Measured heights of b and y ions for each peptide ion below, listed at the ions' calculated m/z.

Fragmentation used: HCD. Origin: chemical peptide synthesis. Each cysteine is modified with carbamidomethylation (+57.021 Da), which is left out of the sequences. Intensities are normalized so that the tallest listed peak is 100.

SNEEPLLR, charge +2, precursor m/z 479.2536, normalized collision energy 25
175.119; 6.00 <y1+>
202.082; 34.01 <b2+>
249.674; 6.00 <y4++>
288.203; 4.00 <y2+>
331.125; 15.00 <b3+>
378.716; 1.00 <y6++>
401.287; 3.00 <y3+>
435.738; 4.00 <y7++>
460.167; 8.00 <b4+>
498.340; 100.00 <y4+>
627.382; 28.00 <y5+>
756.425; 41.99 <y6+>

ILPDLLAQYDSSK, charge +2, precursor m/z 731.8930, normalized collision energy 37
147.113; 9.00 <y1+>
227.175; 23.00 <b2+>
234.145; 12.00 <y2+>
321.177; 35.01 <y3+>
436.204; 29.00 <y4+>
439.255; 26.00 <b4+>
552.339; 3.00 <b5+>
599.267; 50.00 <y5+>
618.809; 7.00 <y11++>
727.326; 30.00 <y6+>
798.363; 100.00 <y7+>
911.447; 47.00 <y8+>
1024.531; 27.00 <y9+>
1139.558; 28.00 <y10+>
1236.611; 24.00 <y11+>

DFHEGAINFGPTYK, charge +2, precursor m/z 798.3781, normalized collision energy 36
147.113; 26.00 <y1+>
310.176; 48.00 <y2+>
400.162; 100.00 <b3+>
411.224; 10.00 <y3+>
508.277; 52.00 <y4+>
529.204; 27.00 <b4+>
544.743; 1.00 <b10++>
565.298; 62.99 <y5+>
586.226; 23.00 <b5+>
657.263; 40.99 <b6+>
667.330; 12.00 <y12++>
712.366; 33.01 <y6+>
770.347; 18.01 <b7+>
826.409; 31.01 <y7+>
884.390; 20.00 <b8+>
939.493; 11.00 <y8+>
1010.531; 5.00 <y9+>
1031.458; 5.00 <b9+>
1067.552; 36.01 <y10+>
1088.480; 11.00 <b10+>
1196.595; 21.00 <y11+>
1333.654; 3.00 <y12+>

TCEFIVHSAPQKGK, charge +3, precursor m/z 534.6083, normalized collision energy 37
147.113; 18.01 <y1+>
204.134; 58.01 <y2+>
262.086; 58.98 <b2+>
279.174; 4.00 <y5++>
332.229; 34.01 <y3+>
391.128; 18.99 <b3+>
426.738; 39.99 <y8++>
460.288; 3.00 <y4+>
476.272; 26.00 <y9++>
532.814; 17.00 <y10++>
538.197; 4.00 <b4+>
557.341; 100.00 <y5+>
606.348; 32.01 <y11++>
628.378; 32.01 <y6+>
651.281; 3.00 <b5+>
670.870; 33.01 <y12++>
715.410; 99.02 <y7+>
750.885; 21.00 <y13++>
852.469; 73.00 <y8+>
951.537; 40.99 <y9+>
1064.621; 11.00 <y10+>

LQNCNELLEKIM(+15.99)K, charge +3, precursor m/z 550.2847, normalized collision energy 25
147.113; 3.00 <y1+>
242.150; 22.00 <b2+>
294.148; 2.00 <y2+>
389.231; 2.00 <y6++>
407.232; 2.00 <y3+>
445.773; 3.00 <y7++>
535.327; 3.00 <y4+>
567.315; 2.00 <y9++>
647.331; 10.00 <y10++>
664.370; 8.00 <y5+>
704.352; 100.00 <y11++>
759.309; 5.00 <b6+>
768.381; 17.00 <y12++>
777.454; 7.00 <y6+>
872.393; 2.00 <b7+>
890.538; 2.00 <y7+>

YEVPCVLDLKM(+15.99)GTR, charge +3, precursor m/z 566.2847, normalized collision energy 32
175.119; 5.00 <y1+>
293.113; 93.02 <b2+>
304.663; 1.00 <y5++>
333.188; 5.00 <y3+>
361.205; 9.00 <y6++>
392.182; 5.00 <b3+>
475.260; 2.00 <y8++>
480.223; 6.00 <y4+>
524.795; 3.00 <y9++>
604.810; 15.00 <y10++>
608.318; 8.00 <y5+>
609.315; 2.00 <b10++>
653.336; 100.00 <y11++>
702.871; 23.00 <y12++>
721.403; 9.00 <y6+>
767.392; 1.00 <y13++>
836.429; 12.00 <y7+>
949.514; 12.00 <y8+>
1048.582; 9.00 <y9+>
1208.613; 3.00 <y10+>

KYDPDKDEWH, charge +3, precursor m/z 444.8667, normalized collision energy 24
156.077; 13.00 <y1+>
342.156; 5.00 <y2+>
357.664; 7.00 <y5++>
407.193; 30.00 <b3+>
431.701; 2.00 <b7++>
463.704; 100.00 <y7++>
471.199; 2.00 <y3+>
496.222; 2.00 <b8++>
521.217; 5.00 <y8++>
586.226; 7.00 <y4+>
602.749; 14.00 <y9++>
619.272; 4.00 <b5+>
714.321; 2.00 <y5+>
829.348; 1.00 <y6+>
926.400; 1.00 <y7+>

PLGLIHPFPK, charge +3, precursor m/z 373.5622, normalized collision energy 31
147.113; 24.00 <y1+>
211.144; 14.00 <b2+>
244.166; 100.00 <y2+>
244.647; 15.00 <y4++>
268.166; 20.00 <b3+>
313.176; 10.00 <y5++>
316.200; 12.00 <b6++>
364.726; 3.00 <b7++>
369.719; 4.00 <y6++>
381.250; 37.99 <b4+>
391.234; 18.01 <y3+>
426.261; 3.00 <y7++>
438.261; 4.00 <b8++>
454.771; 15.00 <y8++>
488.287; 43.99 <y4+>
494.334; 10.00 <b5+>
511.313; 7.00 <y9++>
625.346; 12.00 <y5+>
631.393; 12.00 <b6+>
738.430; 9.00 <y6+>
851.514; 2.00 <y7+>
875.514; 1.00 <b8+>
908.535; 12.00 <y8+>

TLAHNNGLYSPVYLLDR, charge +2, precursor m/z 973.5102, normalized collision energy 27
175.119; 21.00 <y1+>
215.139; 5.00 <b2+>
403.230; 10.00 <y3+>
423.235; 26.00 <b4+>
516.314; 15.00 <y4+>
537.278; 20.00 <b5+>
651.321; 21.00 <b6+>
679.377; 10.00 <y5+>
708.342; 8.00 <b7+>
821.426; 20.00 <b8+>
830.926; 100.00 <y14++>
866.444; 79.00 <y15++>
875.499; 34.01 <y7+>
922.986; 13.00 <y16++>
962.531; 48.00 <y8+>
984.490; 28.00 <b9+>
1071.522; 10.00 <b10+>
1125.594; 50.00 <y9+>
1238.678; 17.00 <y10+>
1267.643; 5.00 <b12+>
1295.699; 32.01 <y11+>
1409.742; 39.99 <y12+>
1523.785; 50.98 <y13+>
1543.790; 8.00 <b14+>
1771.901; 11.00 <b16+>